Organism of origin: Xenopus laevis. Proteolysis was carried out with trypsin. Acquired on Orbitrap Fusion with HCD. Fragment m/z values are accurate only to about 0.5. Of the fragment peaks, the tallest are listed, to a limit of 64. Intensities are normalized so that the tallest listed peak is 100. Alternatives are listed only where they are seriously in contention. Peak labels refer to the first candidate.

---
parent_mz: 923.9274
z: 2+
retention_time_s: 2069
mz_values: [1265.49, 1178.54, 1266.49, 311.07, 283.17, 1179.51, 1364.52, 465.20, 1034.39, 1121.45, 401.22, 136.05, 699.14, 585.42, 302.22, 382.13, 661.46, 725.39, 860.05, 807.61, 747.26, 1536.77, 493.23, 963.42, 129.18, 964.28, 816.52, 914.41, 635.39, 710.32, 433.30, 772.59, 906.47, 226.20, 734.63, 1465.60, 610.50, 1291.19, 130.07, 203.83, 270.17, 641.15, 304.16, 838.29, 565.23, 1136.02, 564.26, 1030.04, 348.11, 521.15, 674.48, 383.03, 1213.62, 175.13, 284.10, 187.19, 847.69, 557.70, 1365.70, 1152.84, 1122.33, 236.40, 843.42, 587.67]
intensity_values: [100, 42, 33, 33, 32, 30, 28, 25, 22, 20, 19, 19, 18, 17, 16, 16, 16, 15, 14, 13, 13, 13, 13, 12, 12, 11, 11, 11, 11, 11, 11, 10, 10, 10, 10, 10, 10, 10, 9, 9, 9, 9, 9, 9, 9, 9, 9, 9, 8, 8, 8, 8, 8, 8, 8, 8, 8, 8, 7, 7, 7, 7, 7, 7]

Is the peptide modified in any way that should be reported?
None.

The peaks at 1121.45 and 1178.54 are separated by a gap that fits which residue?
The gap equals 57.09 and corresponds to glycine (G), which has a residue mass of 57.02.

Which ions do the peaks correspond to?
175.13 y_1 +R | 304.16 y_2 +E | 747.26 y_6 | 963.42 y_8 +SE | 1034.39 y_9 +A | 1121.45 y_10 +S | 1178.54 y_11 +G | 1265.49 y_12 +S | 1364.52 y_13 +V | 1465.60 y_14 +T | 1536.77 y_15 +A | 311.07 b_2 +YF | 382.13 b_3 +A | 465.20 b_4-18 | 564.26 b_5-18 | 565.23 b_5-17 | 283.17 a_2 | 1122.33 y_10 M+1 | 1179.51 y_11 M+1 | 1266.49 y_12 M+1 | 1365.70 y_13 M+1

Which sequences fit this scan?
1. YFATVSGSASETNVEER, probability 99%